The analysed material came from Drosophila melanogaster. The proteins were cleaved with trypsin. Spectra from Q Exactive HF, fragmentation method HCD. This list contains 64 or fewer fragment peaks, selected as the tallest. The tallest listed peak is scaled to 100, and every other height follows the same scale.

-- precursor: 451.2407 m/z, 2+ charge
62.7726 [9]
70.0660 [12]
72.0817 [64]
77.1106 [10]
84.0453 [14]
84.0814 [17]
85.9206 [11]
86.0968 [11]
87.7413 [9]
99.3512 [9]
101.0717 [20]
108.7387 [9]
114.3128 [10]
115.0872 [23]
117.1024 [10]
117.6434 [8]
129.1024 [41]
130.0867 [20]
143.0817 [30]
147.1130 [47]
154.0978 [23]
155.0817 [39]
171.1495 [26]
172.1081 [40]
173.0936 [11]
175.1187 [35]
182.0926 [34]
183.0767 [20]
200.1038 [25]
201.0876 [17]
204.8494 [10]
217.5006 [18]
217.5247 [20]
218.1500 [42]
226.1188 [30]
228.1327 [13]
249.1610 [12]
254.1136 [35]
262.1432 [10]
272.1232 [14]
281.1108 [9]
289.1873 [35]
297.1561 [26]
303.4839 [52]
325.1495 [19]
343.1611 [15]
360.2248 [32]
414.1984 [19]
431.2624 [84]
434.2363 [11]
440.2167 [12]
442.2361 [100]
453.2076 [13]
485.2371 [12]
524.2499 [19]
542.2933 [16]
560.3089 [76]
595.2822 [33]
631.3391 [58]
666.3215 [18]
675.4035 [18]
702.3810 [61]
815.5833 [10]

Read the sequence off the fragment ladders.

Charge 2+ and m/z 451.2407 put the neutral mass of the precursor at 900.467 Da.

Reading from the C-terminal end, the y series starts at water plus a proton (19.018):
y1 147.1130: +128.0952 = K
y2 218.1500: +71.0370 = A
y3 289.1873: +71.0373 = A
y4 360.2248: +71.0375 = A
y5 431.2624: +71.0376 = A
y6 560.3089: +129.0465 = E
y7 631.3391: +71.0302 = A
y8 702.3810: +71.0419 = A
MH+ minus the last y ion: 199.09 = possibly A + Q (order not shown)

That gives (199.09 Da)AAEAAAAK; these steps do not settle the rest.

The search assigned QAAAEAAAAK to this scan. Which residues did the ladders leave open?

The gap of 199.09 is QA, calculated 199.096.
Its calculated mass is 900.466 Da, and the precursor gives 900.467.

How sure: 0.99
Annotation: immonium E-H2O = 84.05, immonium K-NH3 = 84.08, a1 = 101.07, internal-AA-CO = 115.09, y1-H2O = 129.10, y1-NH3 = 130.09, internal-AA = 143.08, y1 = 147.11, a2 = 172.11, internal-AE-CO = 173.09, b2-H2O = 182.09, b2-NH3 = 183.08, b2 = 200.10, internal-AE = 201.09, y2 = 218.15, b3-NH3 = 254.11, internal-AAE = 272.12, y3 = 289.19, b4-NH3 = 325.15, internal-AAAE = 343.16, y4 = 360.22, y5 = 431.26, prec-H2O(2+) = 442.24, b5-H2O = 453.21, b6-H2O = 524.25, y6-H2O = 542.29, y6 = 560.31, b7-H2O = 595.28, y7 = 631.34, b8-H2O = 666.32, y8 = 702.38